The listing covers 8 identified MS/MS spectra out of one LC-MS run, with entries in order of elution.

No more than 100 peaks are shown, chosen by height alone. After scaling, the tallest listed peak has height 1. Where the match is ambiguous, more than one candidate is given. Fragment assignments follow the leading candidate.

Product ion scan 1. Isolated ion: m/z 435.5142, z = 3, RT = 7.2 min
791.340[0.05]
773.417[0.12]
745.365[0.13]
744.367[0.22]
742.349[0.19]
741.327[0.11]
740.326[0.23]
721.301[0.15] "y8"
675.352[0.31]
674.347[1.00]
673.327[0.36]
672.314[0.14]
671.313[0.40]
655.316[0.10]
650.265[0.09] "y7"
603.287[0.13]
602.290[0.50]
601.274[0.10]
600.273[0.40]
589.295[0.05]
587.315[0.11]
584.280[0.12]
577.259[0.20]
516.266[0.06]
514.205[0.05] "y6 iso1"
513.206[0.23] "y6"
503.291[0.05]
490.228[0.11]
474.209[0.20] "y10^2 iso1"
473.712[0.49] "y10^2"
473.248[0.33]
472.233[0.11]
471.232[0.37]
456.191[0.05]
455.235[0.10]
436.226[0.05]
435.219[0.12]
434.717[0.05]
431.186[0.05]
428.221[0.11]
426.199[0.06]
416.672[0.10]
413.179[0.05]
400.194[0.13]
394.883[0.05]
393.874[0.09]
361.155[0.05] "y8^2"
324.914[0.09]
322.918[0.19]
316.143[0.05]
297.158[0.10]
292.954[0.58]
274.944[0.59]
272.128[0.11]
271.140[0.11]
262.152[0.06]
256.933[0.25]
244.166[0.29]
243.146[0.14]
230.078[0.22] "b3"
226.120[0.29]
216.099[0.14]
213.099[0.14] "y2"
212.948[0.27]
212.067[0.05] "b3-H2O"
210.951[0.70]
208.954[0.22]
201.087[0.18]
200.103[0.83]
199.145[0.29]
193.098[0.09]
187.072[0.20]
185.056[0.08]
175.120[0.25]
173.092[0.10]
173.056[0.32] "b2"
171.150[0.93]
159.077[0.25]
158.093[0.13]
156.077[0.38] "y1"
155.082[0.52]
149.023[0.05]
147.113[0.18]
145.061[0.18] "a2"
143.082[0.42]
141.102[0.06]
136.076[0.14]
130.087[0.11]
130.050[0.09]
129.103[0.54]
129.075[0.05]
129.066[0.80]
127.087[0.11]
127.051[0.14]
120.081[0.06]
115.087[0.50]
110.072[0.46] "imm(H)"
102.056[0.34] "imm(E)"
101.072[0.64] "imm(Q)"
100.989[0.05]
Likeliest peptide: DGGEPQAHGGGEGH
Confidence: probable
Elemental formula: C51H73N19O22
Theoretical neutral mass: 1303.5178 Da
Measured neutral mass: 1303.521 Da

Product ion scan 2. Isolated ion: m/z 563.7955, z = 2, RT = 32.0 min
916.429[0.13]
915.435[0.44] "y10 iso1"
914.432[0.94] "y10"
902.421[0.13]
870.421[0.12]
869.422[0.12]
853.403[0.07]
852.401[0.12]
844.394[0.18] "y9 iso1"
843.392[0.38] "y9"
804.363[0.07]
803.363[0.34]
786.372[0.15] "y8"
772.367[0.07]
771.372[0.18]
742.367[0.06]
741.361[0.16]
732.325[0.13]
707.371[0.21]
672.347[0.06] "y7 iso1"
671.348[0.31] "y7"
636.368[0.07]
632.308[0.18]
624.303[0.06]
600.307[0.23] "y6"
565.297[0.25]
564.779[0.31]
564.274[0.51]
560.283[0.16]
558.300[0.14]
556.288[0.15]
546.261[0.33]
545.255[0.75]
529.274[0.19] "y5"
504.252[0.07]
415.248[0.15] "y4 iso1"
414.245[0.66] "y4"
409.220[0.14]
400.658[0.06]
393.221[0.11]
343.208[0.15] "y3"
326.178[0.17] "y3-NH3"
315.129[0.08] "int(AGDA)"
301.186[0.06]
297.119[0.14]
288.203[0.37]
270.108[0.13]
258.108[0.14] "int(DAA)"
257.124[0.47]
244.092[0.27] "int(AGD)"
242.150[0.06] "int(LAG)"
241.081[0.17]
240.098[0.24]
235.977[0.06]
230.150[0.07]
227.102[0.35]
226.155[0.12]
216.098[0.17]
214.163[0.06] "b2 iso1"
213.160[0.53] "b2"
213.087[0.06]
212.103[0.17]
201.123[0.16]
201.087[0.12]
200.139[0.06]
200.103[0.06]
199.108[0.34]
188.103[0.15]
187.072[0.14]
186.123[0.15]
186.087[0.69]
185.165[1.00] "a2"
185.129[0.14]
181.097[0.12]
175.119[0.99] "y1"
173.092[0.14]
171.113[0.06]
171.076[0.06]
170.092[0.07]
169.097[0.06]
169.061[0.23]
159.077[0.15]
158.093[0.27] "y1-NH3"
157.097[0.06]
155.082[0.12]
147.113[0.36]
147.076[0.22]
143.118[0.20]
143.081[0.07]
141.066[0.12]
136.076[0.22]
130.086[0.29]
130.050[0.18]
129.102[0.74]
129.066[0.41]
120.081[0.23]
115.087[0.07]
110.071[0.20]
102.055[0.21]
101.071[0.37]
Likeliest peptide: VLAGDAADAPAR
Confidence: confident
Elemental formula: C47H79N15O17
Theoretical neutral mass: 1125.5778 Da
Measured neutral mass: 1125.576 Da

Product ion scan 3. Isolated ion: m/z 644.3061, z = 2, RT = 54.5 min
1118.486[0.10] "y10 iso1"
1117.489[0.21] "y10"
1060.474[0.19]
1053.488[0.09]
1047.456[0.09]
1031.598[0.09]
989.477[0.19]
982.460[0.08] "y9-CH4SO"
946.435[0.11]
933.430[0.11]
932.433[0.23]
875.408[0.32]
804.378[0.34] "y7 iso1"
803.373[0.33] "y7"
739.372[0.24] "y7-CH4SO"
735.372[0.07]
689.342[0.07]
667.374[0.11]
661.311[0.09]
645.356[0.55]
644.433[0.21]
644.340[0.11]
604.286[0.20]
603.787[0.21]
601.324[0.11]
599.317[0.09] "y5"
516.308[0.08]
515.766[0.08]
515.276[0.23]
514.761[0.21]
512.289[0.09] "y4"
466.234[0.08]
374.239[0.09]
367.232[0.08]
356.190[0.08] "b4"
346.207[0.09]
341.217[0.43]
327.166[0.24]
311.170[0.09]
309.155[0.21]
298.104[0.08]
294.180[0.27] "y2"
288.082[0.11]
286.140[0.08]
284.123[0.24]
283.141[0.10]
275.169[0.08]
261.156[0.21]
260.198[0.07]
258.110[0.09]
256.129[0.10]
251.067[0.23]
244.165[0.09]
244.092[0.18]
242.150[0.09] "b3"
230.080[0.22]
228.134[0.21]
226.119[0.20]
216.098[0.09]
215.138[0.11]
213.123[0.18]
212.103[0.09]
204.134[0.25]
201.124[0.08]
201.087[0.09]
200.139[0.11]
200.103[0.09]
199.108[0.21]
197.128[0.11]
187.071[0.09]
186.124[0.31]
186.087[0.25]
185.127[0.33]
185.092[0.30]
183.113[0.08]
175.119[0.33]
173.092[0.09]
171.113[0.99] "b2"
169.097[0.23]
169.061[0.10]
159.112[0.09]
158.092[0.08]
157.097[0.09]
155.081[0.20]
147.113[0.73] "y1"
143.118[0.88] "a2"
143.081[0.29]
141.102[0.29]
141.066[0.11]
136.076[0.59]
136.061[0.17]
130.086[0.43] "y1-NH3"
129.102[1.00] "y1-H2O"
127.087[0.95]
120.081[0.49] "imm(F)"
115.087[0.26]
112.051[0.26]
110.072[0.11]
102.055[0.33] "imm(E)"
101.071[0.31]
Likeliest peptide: VAANEGM[+15.9949]SAFFK
Confidence: confident
Elemental formula: C57H86N14O18S
Theoretical neutral mass: 1286.5965 Da
Measured neutral mass: 1286.598 Da

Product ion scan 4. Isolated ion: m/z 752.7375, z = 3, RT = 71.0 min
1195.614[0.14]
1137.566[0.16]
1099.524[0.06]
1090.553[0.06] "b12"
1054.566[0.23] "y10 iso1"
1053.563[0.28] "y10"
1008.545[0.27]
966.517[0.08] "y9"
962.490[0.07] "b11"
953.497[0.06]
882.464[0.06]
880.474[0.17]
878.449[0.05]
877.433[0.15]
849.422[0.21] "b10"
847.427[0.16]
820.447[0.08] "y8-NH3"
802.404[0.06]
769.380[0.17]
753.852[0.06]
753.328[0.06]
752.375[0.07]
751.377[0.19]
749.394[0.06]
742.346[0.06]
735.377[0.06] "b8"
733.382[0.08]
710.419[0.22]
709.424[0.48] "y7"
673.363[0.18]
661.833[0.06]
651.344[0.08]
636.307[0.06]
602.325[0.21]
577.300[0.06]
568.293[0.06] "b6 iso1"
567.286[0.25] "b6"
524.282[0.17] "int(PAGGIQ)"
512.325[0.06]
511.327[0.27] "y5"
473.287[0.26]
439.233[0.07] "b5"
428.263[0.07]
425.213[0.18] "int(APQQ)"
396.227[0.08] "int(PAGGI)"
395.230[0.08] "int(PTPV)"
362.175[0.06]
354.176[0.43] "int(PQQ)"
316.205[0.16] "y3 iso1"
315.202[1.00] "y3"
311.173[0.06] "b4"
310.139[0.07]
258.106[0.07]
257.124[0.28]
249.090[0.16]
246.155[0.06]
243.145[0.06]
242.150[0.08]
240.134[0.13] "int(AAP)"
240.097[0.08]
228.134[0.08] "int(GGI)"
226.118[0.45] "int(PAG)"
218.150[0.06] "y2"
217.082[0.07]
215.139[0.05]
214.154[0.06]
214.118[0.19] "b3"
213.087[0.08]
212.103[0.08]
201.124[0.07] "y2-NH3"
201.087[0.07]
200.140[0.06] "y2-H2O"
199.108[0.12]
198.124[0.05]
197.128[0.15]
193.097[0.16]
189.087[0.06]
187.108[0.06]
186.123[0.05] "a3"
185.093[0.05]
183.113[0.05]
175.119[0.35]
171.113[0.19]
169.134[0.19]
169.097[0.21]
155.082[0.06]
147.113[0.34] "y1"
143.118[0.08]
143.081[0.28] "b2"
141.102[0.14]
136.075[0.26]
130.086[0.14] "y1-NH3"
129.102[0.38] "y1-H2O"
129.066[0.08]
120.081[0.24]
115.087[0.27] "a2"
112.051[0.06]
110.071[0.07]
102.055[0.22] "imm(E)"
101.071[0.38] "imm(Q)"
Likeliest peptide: AAAPQQPAGGIQLSEQPTPVPAK
Confidence: confident
Elemental formula: C99H162N28O32
Theoretical neutral mass: 2255.1910 Da
Measured neutral mass: 2255.191 Da

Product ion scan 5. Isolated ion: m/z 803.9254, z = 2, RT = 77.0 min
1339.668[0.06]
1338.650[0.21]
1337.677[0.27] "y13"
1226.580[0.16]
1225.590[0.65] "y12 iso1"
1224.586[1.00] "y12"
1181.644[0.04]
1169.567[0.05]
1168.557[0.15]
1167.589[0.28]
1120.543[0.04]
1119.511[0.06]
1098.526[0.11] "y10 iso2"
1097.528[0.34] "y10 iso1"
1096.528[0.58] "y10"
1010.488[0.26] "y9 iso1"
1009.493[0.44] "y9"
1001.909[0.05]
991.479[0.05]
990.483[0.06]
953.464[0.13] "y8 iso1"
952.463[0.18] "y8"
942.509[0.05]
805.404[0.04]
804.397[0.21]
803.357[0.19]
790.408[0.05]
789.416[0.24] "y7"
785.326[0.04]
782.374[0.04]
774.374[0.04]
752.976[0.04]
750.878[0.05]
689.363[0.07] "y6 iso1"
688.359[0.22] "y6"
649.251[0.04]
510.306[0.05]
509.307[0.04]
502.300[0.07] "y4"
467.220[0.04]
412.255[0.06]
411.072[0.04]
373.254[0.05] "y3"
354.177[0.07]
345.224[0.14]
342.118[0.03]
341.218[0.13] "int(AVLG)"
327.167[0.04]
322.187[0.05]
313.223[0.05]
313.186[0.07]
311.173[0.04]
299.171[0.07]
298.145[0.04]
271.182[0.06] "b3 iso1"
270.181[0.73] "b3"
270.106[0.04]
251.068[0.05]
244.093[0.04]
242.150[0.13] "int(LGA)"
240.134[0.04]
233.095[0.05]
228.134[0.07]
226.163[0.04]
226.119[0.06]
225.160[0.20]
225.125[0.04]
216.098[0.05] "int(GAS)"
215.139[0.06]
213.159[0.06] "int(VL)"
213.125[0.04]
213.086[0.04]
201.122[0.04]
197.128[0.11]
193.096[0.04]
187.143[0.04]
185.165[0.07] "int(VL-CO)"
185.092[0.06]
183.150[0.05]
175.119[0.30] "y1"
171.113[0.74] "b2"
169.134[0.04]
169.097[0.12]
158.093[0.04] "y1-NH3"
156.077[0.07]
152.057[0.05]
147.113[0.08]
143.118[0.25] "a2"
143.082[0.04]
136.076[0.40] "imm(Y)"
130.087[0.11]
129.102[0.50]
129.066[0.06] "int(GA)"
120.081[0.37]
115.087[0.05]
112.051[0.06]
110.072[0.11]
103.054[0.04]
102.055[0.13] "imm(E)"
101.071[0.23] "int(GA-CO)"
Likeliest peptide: VAVLGASGYTGEEVVR
Confidence: confident
Elemental formula: C70H115N19O24
Theoretical neutral mass: 1605.8362 Da
Measured neutral mass: 1605.836 Da

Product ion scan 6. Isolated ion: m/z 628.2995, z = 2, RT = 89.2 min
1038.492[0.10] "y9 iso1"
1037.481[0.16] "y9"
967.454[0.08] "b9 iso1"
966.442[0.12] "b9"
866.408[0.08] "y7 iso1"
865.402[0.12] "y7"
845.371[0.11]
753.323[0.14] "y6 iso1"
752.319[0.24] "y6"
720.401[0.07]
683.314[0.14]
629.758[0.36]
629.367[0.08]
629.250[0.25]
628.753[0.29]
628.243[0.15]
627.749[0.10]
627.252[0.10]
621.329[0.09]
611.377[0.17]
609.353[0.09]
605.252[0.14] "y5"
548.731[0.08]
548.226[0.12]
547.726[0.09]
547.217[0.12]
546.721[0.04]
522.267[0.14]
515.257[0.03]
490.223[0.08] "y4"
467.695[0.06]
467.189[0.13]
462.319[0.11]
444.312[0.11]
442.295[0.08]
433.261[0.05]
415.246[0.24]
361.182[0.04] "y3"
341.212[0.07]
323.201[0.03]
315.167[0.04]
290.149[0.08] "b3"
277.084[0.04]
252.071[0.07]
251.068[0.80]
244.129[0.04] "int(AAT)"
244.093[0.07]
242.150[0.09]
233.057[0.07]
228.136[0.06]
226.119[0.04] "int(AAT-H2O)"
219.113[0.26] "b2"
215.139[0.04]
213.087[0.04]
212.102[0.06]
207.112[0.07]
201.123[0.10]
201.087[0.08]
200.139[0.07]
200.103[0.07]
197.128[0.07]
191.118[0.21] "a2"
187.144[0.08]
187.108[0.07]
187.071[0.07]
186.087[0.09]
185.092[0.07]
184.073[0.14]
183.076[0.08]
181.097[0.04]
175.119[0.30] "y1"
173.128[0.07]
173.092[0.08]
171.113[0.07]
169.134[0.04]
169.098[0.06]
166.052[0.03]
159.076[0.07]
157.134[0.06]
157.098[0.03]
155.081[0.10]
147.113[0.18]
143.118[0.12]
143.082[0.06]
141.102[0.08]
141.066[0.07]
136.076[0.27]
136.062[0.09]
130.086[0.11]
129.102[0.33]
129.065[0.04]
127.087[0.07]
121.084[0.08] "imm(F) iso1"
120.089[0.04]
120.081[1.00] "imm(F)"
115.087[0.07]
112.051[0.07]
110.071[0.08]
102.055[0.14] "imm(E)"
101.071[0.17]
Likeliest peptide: FAATLFDEADR
Confidence: confident
Elemental formula: C56H82N14O19
Theoretical neutral mass: 1254.5881 Da
Measured neutral mass: 1254.584 Da

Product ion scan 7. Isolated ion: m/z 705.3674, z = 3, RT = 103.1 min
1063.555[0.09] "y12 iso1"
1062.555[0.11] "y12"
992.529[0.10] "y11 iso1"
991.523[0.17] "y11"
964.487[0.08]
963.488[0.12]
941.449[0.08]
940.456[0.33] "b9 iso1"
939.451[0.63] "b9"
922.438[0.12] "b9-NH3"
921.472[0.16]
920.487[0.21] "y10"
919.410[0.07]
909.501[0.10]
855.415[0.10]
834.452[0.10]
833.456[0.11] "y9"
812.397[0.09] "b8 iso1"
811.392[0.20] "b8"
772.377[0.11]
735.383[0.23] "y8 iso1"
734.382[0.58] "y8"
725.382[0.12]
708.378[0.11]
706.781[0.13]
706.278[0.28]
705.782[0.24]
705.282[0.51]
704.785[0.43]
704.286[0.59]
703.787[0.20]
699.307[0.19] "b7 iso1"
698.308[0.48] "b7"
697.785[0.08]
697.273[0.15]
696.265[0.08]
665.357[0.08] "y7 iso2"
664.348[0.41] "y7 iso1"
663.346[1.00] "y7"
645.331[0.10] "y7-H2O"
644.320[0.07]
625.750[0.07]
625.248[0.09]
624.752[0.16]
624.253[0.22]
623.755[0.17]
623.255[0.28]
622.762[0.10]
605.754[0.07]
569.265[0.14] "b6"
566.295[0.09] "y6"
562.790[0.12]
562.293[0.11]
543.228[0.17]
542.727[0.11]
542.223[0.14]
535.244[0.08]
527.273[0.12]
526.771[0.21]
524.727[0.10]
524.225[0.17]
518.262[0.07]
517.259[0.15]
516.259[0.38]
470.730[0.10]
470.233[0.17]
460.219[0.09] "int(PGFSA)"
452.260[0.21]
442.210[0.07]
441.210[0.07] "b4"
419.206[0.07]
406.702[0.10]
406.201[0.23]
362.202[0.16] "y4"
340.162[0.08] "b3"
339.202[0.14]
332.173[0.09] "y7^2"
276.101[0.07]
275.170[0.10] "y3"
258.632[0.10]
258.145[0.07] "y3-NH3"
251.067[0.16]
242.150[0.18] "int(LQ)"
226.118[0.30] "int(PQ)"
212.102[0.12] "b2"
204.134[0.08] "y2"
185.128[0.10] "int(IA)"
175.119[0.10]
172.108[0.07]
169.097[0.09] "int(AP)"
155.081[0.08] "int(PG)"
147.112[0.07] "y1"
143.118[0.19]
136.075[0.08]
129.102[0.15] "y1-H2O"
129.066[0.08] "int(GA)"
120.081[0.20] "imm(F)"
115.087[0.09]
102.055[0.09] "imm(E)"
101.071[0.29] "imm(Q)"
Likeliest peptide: NPQTGAELQIAASVAPGFSAGK
Confidence: confident
Elemental formula: C92H148N26O31
Theoretical neutral mass: 2113.0804 Da
Measured neutral mass: 2113.080 Da

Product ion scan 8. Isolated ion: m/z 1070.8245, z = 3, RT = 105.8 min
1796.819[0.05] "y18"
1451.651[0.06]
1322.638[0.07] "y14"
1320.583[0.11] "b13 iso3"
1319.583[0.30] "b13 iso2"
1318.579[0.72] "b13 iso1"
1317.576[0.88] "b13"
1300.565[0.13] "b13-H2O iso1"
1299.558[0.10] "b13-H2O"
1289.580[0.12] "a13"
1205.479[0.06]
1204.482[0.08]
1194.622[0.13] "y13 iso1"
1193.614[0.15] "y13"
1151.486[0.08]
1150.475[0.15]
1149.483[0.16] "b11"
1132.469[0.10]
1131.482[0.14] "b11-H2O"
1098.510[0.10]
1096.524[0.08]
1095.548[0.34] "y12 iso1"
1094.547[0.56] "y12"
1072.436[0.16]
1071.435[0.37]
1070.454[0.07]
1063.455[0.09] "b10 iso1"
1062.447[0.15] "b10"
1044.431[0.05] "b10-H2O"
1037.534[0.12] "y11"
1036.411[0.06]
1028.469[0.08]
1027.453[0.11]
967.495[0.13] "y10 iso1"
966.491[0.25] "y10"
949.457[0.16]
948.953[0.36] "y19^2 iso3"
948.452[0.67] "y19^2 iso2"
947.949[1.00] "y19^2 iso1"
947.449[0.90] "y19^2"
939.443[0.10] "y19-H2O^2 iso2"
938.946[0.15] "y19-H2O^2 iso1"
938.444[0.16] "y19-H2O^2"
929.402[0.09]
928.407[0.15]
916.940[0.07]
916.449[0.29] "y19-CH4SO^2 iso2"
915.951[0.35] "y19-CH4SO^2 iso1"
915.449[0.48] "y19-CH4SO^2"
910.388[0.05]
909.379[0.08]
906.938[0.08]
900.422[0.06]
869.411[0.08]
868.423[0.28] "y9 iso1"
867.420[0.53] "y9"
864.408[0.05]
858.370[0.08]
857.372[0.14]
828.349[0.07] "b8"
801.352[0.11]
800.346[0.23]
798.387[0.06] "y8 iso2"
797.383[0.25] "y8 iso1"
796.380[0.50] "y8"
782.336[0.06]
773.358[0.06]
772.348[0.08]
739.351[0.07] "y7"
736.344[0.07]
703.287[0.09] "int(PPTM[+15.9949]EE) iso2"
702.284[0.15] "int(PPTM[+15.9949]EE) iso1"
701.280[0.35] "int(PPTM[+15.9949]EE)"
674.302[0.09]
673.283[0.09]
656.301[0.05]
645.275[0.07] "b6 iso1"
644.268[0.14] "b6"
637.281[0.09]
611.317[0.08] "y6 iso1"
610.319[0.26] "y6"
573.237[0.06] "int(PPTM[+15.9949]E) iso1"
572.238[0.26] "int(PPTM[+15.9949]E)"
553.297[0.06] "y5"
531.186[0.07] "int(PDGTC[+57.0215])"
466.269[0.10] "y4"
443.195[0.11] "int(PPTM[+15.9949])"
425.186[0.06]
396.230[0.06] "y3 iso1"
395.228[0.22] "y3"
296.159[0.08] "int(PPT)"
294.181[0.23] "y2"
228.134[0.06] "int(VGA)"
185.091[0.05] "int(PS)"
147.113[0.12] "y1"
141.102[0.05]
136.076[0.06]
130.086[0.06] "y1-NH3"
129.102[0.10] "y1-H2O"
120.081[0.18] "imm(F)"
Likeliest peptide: IPDGTC[+57.0215]PSSFSPAPPTM[+15.9949]EEVGAVAGEGSATFK
Confidence: confident
Elemental formula: C138H212N34O50S2
Theoretical neutral mass: 3209.4533 Da
Measured neutral mass: 3209.452 Da

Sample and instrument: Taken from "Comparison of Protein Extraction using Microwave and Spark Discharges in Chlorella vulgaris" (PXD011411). Organism(s): Chlorella vulgaris. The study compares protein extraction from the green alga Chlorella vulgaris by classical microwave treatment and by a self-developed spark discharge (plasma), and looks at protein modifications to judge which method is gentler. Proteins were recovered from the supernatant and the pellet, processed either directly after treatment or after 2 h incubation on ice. Peptides were produced with trypsin as the protease. Peptides were fragmented with HCD and the spectra were recorded on Q Exactive.